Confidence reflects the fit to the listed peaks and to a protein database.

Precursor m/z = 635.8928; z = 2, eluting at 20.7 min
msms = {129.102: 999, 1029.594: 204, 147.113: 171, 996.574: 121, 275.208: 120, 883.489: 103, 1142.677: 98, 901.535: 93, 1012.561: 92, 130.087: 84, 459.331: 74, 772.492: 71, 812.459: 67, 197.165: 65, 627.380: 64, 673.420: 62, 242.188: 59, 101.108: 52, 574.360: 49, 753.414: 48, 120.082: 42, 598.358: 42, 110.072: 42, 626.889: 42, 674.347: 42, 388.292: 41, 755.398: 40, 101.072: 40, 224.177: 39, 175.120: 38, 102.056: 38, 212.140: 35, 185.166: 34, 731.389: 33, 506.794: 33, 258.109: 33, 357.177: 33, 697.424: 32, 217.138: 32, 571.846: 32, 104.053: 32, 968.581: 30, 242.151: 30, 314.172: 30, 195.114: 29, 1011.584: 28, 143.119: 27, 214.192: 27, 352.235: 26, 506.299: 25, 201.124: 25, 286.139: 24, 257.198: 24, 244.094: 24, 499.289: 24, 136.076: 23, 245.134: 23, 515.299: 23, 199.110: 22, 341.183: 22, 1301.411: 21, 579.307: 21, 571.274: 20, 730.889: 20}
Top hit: KIQEVVDALKK
Posterior probability: 99%
PTMs: none
Formula: C57H103N15O17
Calculated monoisotopic mass: 1269.7656 Da
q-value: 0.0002
Protein's organism: Anaerostipes caccae
Precursor neutral mass: 1269.771 Da
Explained peaks:
  147.113 y1
  275.208 y2
  388.292 y3
  459.331 y4
  574.360 y5
  673.420 y6
  772.492 y7
  901.535 y8
  1029.594 y9
  515.299 y9++
  1142.677 y10
  571.846 y10++
  242.188 b2
  499.289 b4
  598.358 b5
  697.424 b6
  812.459 b7
  883.489 b8
  996.574 b9
  129.102 y1-H2O
  130.087 y1-NH3
  257.198 y2-H2O
  1011.584 y9-H2O
  1012.561 y9-NH3
  506.299 y9-H2O++
  506.794 y9-NH3++
  224.177 b2-H2O
  352.235 b3-H2O
  101.108 a1
  214.192 a2
  968.581 a9
  626.889 prec-H2O++
  627.380 prec-NH3++
  242.151 int(IQ)
  258.109 int(QE)
  286.139 int(VDA)
  314.172 int(VVD)
  357.177 int(QEV)
  101.072 Q immonium
  102.056 E immonium

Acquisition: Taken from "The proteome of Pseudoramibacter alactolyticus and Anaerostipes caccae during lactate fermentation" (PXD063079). The study's record names Anaerostipes caccae and Pseudoramibacter alactolyticus. Recorded for this sample: material: cells; time: mid-exponential phase. Proteins were subjected to digestion with trypsin. The spectra come from Q Exactive, and fragmentation was by HCD.